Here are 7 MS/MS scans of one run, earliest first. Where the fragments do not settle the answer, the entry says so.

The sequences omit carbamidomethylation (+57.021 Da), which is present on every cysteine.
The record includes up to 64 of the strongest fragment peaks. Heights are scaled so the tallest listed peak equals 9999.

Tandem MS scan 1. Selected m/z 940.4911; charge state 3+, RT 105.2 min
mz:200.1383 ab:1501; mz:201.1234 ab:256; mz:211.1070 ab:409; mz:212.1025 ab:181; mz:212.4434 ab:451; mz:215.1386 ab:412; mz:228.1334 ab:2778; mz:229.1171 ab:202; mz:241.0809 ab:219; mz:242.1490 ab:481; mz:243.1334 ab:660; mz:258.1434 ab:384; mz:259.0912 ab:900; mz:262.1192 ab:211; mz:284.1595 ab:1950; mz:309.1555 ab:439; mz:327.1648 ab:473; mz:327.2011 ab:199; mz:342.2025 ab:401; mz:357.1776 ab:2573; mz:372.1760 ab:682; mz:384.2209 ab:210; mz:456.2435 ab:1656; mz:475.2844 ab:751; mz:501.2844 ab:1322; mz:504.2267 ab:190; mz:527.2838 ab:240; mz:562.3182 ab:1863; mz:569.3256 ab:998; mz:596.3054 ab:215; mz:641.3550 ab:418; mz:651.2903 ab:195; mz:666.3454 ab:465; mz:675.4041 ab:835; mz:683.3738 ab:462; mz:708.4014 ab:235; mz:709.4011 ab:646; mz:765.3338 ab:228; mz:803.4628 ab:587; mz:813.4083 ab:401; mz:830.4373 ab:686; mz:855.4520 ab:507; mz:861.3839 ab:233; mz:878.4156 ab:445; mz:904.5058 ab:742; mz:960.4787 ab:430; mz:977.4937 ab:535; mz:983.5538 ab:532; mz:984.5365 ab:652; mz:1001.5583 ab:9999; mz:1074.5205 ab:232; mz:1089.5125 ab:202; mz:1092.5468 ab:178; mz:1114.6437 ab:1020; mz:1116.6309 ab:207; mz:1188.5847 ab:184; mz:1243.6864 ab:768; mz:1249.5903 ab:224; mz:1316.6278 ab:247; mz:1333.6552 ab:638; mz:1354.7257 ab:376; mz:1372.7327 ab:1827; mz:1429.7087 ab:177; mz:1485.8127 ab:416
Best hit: NLEVLNFFNNQIEELPTQISSLQK at M+1
Confidence: probable, 90%
Competing matches: none
Matched peaks: {"a2": 200.1383, "internal IS": 201.1234, "b2-NH3": 211.1070, "internal LE-CO": 215.1386, "b2": 228.1334, "internal EV": 229.1171, "internal EE-H2O": 241.0809, "internal QI": 242.1490, "internal LE": 243.1334, "y2-NH3": 258.1434, "internal EE": 259.0912, "internal NF": 262.1192, "internal PTQ-H2O": 309.1555, "internal PTQ": 327.1648, "internal VLN": 327.2011, "internal LEV": 342.2025, "b3": 357.1776, "internal IEE": 372.1760, "b4": 456.2435, "y4": 475.2844, "y9²⁺": 501.2844, "internal PTQIS": 527.2838, "y5": 562.3182, "b5": 569.3256, "b6-NH3": 666.3454, "y6": 675.4041, "b6": 683.3738, "y7": 803.4628, "b7-NH3": 813.4083, "b7": 830.4373, "y15-H2O²⁺": 855.4520, "y8": 904.5058, "b8-NH3": 960.4787, "b8": 977.4937, "y9-H2O": 983.5538, "y9-NH3": 984.5365, "y9": 1001.5583, "b9-NH3": 1074.5205, "y10": 1114.6437, "y11": 1243.6864, "b11-NH3": 1316.6278, "b11": 1333.6552, "y12-H2O": 1354.7257, "y12": 1372.7327, "b12-NH3": 1429.7087, "y13": 1485.8127}

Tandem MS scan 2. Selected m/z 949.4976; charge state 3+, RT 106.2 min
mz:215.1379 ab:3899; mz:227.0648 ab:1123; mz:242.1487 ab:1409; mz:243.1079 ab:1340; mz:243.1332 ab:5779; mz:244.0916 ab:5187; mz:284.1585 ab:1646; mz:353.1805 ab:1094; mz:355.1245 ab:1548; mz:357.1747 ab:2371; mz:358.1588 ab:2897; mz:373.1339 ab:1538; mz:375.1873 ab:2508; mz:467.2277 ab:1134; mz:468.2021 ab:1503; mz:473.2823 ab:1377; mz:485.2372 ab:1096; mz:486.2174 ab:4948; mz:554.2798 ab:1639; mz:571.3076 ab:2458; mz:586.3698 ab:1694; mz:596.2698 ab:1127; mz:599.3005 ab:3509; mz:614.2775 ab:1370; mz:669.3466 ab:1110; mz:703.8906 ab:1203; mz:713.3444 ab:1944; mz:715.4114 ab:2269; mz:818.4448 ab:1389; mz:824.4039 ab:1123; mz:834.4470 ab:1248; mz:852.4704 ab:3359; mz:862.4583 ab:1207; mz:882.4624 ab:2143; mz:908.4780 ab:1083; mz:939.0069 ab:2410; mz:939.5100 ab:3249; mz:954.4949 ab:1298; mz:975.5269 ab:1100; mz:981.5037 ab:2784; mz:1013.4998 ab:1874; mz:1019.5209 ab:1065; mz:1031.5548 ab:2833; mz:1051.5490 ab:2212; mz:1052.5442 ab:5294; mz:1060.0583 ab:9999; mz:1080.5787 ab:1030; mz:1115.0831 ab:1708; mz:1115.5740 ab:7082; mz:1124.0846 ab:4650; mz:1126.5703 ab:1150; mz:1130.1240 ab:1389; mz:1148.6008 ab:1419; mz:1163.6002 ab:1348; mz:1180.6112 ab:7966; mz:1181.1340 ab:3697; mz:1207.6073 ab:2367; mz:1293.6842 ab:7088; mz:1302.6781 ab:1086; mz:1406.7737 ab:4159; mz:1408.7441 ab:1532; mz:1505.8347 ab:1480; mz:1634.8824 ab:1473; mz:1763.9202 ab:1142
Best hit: LEDQLQGGQLEEVILQAEHELNLAR at M+1
Confidence: probable, 90%
Competing matches: none
Matched peaks: {"a2": 215.1379, "internal QL": 242.1487, "internal QGG": 243.1079, "b2": 243.1332, "internal DQ": 244.0916, "internal EDQ-H2O": 355.1245, "internal DQL": 357.1747, "b3": 358.1588, "internal EDQ": 373.1339, "b4-H2O": 468.2021, "y4": 473.2823, "internal DQLQ": 485.2372, "b4": 486.2174, "a5": 571.3076, "y5": 586.3698, "b5": 599.3005, "y12²⁺": 703.8906, "y6": 715.4114, "y7-H2O": 834.4470, "y7": 852.4704, "y15²⁺": 882.4624, "y16²⁺": 939.0069, "y16²⁺ 13C": 939.5100, "y8": 981.5037, "y18²⁺": 1031.5548, "y19-NH3²⁺": 1051.5490, "y9": 1052.5442, "y19²⁺": 1060.0583, "y20-H2O²⁺": 1115.0831, "y20-NH3²⁺": 1115.5740, "y20²⁺": 1124.0846, "y10": 1180.6112, "y11": 1293.6842, "y12": 1406.7737, "y13": 1505.8347, "y14": 1634.8824, "y15": 1763.9202}

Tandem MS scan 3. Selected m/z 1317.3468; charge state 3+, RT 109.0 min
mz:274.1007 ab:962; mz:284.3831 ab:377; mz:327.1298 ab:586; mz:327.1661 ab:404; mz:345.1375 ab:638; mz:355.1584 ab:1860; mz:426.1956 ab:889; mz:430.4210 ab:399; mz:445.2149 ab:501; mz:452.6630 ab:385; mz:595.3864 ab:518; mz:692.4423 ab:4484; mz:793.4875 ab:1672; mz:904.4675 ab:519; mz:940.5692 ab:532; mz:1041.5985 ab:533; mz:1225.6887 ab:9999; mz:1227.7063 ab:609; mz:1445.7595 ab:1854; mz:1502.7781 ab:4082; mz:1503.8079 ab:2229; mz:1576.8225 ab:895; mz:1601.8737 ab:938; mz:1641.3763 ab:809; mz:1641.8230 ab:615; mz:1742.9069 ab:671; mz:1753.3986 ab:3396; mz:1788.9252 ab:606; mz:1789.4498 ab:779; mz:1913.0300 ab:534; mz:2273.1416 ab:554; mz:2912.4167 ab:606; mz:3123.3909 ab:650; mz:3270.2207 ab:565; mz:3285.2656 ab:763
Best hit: GDTVAPGAEGLLNLRPDDFVFYVGGYPSTFTPPPLLR at M+1
Confidence: probable, 90%
Competing matches: none
Matched peaks: {"b3": 274.1007, "b4-H2O": 355.1584, "b5-H2O": 426.1956, "y5": 595.3864, "y6": 692.4423, "y7": 793.4875, "y8": 940.5692, "y9": 1041.5985, "y11": 1225.6887, "y13": 1445.7595, "y14": 1502.7781, "y15": 1601.8737, "y32²⁺": 1753.3986, "y33²⁺": 1788.9252, "y20": 2273.1416}

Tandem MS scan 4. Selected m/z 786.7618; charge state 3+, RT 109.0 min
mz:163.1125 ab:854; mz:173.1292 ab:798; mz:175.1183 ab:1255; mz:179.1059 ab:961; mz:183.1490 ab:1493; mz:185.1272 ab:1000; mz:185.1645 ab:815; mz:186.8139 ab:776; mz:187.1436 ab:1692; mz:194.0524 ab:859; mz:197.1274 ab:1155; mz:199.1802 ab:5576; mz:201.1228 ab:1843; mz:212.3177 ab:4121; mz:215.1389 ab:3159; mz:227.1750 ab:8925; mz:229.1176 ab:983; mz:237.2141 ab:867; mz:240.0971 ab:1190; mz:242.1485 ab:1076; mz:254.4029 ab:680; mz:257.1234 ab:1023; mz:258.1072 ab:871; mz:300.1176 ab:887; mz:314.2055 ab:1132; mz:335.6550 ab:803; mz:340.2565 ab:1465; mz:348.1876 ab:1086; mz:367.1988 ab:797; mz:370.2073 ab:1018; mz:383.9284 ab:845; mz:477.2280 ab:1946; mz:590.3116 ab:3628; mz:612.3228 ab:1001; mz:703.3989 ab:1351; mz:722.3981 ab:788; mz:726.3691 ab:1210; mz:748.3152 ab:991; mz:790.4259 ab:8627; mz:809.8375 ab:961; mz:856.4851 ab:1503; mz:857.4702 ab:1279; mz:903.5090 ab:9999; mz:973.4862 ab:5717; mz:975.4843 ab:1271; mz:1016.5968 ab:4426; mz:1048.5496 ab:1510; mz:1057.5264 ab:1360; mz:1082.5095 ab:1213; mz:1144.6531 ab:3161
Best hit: LLIAGTN[+0.9840]SSDLQQILSLLESNK
Confidence: favoured, 80%
Competing matches: LLIAGTNSSDLQ[+0.9840]QILSLLESNK - outside chance, 20%
The site of the modification is ambiguous.
Matched peaks (top candidate): {"internal LS-CO": 173.1292, "internal IA": 185.1272, "a2": 199.1802, "internal LS": 201.1228, "b2": 227.1750, "internal DL": 229.1176, "internal LQ": 242.1485, "internal QQ": 257.1234, "internal ILS": 314.2055, "b3": 340.2565, "y3": 348.1876, "internal LQQ": 370.2073, "y4": 477.2280, "y5": 590.3116, "y6": 703.3989, "y7": 790.4259, "y8": 903.5090, "b10": 973.4862, "y9": 1016.5968, "y10": 1144.6531}

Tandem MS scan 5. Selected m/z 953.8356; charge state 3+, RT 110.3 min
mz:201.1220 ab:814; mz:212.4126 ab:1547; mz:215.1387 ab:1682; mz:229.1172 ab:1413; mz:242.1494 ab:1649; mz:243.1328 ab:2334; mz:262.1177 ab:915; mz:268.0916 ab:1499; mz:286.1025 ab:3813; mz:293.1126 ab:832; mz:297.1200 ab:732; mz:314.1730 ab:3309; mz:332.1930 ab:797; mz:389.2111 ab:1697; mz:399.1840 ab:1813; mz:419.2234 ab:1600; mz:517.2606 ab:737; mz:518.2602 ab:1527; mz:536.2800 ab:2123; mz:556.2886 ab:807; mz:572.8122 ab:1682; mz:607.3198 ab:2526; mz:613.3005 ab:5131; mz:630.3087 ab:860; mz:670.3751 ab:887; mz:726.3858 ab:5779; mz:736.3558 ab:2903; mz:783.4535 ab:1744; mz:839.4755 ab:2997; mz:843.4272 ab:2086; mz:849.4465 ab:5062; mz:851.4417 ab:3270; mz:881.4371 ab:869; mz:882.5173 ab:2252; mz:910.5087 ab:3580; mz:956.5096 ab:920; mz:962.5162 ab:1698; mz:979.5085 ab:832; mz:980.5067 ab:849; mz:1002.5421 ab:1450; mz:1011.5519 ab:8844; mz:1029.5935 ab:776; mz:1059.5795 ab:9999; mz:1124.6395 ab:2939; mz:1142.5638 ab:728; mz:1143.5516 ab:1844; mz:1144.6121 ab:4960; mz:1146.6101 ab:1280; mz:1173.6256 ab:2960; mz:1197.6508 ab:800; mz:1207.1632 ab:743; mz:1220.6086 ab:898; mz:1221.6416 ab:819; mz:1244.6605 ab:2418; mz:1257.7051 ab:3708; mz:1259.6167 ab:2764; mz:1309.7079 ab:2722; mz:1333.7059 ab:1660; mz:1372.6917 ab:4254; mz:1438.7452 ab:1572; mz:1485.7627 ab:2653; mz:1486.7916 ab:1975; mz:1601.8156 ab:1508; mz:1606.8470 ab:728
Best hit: IEALKDLVFDIYEGQITAILGHSGAGK at M+1
Confidence: probable, 90%
Competing matches: none
Matched peaks: {"internal DL-CO": 201.1220, "a2": 215.1387, "internal DL": 229.1172, "internal QI": 242.1494, "b2": 243.1328, "internal YE": 293.1126, "b3": 314.1730, "y4": 332.1930, "y5": 419.2234, "y6": 556.2886, "b10²⁺": 572.8122, "y7": 613.3005, "b6": 670.3751, "y8": 726.3858, "b7": 783.4535, "y9": 839.4755, "y17-NH3²⁺": 849.4465, "b8": 882.5173, "y10": 910.5087, "y19-NH3²⁺": 980.5067, "y11": 1011.5519, "b9": 1029.5935, "y12": 1124.6395, "b10": 1144.6121, "b11": 1257.7051, "y14": 1309.7079, "y15": 1438.7452, "y16": 1601.8156, "b14": 1606.8470}

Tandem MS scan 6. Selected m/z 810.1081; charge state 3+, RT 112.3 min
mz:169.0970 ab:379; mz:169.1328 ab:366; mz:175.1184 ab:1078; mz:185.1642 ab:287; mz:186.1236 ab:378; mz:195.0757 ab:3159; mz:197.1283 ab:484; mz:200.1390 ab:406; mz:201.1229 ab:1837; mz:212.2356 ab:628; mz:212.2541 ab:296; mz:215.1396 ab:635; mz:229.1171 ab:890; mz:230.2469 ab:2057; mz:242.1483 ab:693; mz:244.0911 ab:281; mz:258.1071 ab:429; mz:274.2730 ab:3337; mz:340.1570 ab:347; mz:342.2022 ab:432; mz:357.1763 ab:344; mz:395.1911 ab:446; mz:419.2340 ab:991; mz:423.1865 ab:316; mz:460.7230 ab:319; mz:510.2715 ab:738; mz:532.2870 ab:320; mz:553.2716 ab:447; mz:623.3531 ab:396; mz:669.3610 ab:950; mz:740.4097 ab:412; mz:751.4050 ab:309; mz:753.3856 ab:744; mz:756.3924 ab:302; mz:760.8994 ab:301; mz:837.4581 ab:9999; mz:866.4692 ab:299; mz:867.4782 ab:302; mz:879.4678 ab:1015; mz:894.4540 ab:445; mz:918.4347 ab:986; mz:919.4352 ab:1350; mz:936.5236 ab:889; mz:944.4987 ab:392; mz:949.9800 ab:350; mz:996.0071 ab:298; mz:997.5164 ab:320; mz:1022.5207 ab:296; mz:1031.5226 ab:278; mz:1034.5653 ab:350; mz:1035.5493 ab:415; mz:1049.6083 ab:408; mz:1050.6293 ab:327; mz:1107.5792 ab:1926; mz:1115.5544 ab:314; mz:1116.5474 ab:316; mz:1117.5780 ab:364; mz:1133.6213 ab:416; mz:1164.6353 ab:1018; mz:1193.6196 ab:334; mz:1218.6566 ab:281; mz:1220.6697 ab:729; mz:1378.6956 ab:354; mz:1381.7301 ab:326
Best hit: GDVPGGQGLLQQLDLVPAFSLFR at M+1
Confidence: probable, 90%
Competing matches: none
Matched peaks: {"y1": 175.1184, "internal PGGQ": 340.1570, "internal LDL": 342.2022, "internal QLD": 357.1763, "y7²⁺": 419.2340, "y5": 669.3610, "y6": 740.4097, "y7": 837.4581, "a10": 866.4692, "a10 13C": 867.4782, "b10": 894.4540, "y8": 936.5236, "b11": 1022.5207, "y9": 1049.6083, "y10": 1164.6353, "b14": 1378.6956}

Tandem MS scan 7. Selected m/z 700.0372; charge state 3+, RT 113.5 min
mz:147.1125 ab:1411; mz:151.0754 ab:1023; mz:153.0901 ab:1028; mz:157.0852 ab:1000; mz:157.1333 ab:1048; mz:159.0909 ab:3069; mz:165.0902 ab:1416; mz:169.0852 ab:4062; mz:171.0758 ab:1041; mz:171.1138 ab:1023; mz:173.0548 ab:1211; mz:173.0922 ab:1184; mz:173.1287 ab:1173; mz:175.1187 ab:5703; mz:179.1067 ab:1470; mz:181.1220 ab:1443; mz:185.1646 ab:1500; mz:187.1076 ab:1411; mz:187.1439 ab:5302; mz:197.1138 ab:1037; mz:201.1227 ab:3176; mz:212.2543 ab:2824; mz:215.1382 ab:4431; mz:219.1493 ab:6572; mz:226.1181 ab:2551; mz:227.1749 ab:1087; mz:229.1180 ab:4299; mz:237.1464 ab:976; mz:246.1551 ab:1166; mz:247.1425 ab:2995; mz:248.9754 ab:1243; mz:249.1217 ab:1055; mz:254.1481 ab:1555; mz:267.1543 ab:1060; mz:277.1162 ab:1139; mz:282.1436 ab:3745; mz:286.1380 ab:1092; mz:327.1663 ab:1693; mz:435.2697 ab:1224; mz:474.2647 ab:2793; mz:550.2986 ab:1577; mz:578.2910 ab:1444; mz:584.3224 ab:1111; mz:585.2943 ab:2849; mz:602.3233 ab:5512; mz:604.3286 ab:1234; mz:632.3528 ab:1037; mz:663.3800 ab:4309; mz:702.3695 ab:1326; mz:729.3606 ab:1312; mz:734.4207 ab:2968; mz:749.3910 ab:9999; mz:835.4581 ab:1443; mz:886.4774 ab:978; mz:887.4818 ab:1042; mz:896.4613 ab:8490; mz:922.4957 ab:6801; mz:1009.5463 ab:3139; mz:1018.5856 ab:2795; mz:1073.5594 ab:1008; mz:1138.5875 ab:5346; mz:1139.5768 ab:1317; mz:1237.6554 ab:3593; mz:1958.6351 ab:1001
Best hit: FVSSPQTIVELFFQEVAR at M+1
Confidence: probable, 90%
Competing matches: none
Matched peaks: {"y1": 175.1187, "a2": 219.1493, "y2": 246.1551, "b2": 247.1425, "internal PQT": 327.1663, "y4": 474.2647, "y5-NH3": 585.2943, "y5": 602.3233, "b7-H2O": 729.3606, "y6": 749.3910, "y7": 896.4613, "y8": 1009.5463, "y9": 1138.5875, "y10": 1237.6554}

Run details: Biological source: Homo sapiens. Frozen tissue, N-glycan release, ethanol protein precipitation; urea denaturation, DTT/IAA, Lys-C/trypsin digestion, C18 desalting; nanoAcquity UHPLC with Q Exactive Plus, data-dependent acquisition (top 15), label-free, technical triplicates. Sample conditions: material: lung tissue; clinical group: lung adenocarcinoma tumor; method: nanoLC-MS/MS, Q Exactive Plus, data-dependent, label-free. The digest was prepared with trypsin. The peptide ions were fragmented by HCD.